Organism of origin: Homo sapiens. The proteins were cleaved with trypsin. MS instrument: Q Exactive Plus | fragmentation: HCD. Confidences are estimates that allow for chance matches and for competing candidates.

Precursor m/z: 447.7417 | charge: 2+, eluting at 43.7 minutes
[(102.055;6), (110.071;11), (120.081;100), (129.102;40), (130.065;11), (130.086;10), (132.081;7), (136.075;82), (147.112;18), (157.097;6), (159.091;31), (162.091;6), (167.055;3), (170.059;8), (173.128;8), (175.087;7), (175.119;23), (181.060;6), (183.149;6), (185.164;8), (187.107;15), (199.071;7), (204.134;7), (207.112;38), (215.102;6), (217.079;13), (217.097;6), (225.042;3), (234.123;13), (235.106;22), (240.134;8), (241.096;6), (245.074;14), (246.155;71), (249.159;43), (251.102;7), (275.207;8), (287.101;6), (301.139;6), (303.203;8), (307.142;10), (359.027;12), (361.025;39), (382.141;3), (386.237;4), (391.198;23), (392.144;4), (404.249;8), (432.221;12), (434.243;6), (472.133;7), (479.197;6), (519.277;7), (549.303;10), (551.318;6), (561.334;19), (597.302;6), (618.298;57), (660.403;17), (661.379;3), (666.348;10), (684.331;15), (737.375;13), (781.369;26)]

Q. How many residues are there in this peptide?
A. Length: 8 residues.

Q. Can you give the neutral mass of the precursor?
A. 893.469 Da, i.e. (m/z − 1.00728) × 2.

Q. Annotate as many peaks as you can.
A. y1-H2O (129.102) | y1-NH3 (130.086) | immonium Y (136.075) | y1 (147.112) | a2 (183.149) | y2-NH3 (187.107) | y2 (204.134) | y3 (303.203) | y7^2 (391.198) | y4 (434.243) | y5 (597.302) | y6 (684.331)

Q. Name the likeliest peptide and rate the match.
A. LPSYMVGK (0.99)

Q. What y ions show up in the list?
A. y1, y2, y3, y4, y5, y6 and y7.

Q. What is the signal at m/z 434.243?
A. At m/z 434.243 the ion is y4, which denotes the last 4 residues (MVGK), charge 1+.